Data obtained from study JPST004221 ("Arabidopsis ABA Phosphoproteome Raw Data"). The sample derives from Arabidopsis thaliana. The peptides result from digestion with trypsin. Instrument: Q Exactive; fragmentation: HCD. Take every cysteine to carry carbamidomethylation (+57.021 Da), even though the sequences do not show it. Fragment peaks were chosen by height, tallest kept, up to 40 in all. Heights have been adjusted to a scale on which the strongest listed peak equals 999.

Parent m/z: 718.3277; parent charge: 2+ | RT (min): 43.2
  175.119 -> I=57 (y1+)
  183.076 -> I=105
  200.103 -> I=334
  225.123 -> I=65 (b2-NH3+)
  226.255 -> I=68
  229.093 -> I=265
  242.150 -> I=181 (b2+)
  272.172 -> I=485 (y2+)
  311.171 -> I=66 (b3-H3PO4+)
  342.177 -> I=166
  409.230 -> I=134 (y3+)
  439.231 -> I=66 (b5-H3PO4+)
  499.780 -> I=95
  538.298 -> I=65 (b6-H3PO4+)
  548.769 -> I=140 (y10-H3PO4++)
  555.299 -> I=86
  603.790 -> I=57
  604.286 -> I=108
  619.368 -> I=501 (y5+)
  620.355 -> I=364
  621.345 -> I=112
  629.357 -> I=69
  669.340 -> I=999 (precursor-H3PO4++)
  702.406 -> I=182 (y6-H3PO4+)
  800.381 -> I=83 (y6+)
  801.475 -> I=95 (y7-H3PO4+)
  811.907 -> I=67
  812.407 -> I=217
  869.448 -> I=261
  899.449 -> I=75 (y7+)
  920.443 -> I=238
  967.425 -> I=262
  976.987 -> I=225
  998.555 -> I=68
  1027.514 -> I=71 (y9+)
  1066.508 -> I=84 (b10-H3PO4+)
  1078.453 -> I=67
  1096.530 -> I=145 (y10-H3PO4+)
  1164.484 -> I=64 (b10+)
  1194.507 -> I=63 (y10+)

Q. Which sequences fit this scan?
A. IQS[Phospho]GAVT[Phospho]PLHPR, 99%

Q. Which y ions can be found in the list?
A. y1, y2, y3, y5, y6, y7, y9 and y10.

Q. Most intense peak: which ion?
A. mz=669.340; ion=precursor-H3PO4++; description=the whole peptide after loss of phosphoric acid

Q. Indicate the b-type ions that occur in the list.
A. b2 and b10.